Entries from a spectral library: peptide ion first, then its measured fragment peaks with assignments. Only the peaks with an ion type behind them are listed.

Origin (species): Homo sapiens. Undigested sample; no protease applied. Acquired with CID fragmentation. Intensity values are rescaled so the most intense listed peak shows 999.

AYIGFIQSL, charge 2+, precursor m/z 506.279
[
552.281 (999) b5
460.276 (902) y4
665.365 (440) b6
347.192 (310) y3
793.424 (181) b7
219.133 (164) y2
664.366 (94) y6
442.264 (84) y4-H2O
329.181 (76) y3-H2O
235.107 (72) b2
759.441 (58) y7-H2O
]
Assignment confidence: high, 99%

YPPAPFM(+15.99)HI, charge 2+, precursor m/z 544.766
[
828.406 (999) y7
463.233 (386) y8(2+)
660.317 (242) y5
414.707 (222) y7(2+)
233.128 (210) a2
261.123 (197) b2
429.213 (136) b4
479.219 (47) b8(2+)
512.766 (44) precursor-CH4SO(2+)
764.409 (36) y7-CH4SO
731.355 (33) y6
401.217 (26) a4
330.661 (20) y5(2+)
431.233 (18) y8-CH4SO(2+)
820.370 (17) b7
697.313 (16) int PAPFM(+15.99)H
596.319 (13) y5-CH4SO
358.174 (12) b3
269.161 (11) y2
]
Assignment confidence: high, 99%

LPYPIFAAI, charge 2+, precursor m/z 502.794
[
873.486 (999) b8
584.343 (267) b5
421.244 (231) y4
802.449 (223) b7
203.139 (85) y2
731.414 (63) b6
]
Assignment confidence: high, 98%